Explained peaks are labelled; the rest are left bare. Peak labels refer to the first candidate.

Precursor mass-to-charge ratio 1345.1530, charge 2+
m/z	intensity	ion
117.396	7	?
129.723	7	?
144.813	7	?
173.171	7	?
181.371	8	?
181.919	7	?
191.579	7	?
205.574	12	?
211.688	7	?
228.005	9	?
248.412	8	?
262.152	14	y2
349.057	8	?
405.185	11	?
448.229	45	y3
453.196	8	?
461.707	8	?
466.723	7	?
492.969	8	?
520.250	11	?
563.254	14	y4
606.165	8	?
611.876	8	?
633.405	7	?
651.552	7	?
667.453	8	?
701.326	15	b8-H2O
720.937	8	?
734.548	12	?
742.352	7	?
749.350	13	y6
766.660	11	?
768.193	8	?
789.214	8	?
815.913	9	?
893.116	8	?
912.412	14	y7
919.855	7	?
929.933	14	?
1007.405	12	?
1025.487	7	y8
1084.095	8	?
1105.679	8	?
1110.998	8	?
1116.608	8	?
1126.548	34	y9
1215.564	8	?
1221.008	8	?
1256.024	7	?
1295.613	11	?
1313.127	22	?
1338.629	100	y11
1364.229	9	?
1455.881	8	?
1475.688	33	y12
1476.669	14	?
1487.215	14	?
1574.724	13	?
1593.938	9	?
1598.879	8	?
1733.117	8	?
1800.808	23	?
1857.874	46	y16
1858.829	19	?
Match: GTGAAM(ox)LTLGPEVHPDTIYSVDWSR, probability 90%
Modifications: oxidation on M6
Formula: C118H181N31O39S
Mass error: +2.3 ppm
Bond coverage: 10 of 24
Stretches of unproven order: G1-L9, G10-V13, P15-D16, S20-V21, S24-R25

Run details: Taxonomy: Homo sapiens. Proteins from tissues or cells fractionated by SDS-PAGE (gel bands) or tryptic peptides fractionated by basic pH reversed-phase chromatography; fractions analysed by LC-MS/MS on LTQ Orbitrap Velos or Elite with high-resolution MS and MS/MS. Conditions of this sample: clinical group: histologically normal; time: adult; material: B cells; extract: basic reversed-phase peptide fractionation; method: basic reversed-phase fractionation, LTQ Orbitrap Elite; fraction: 19. Ions fragmented via HCD.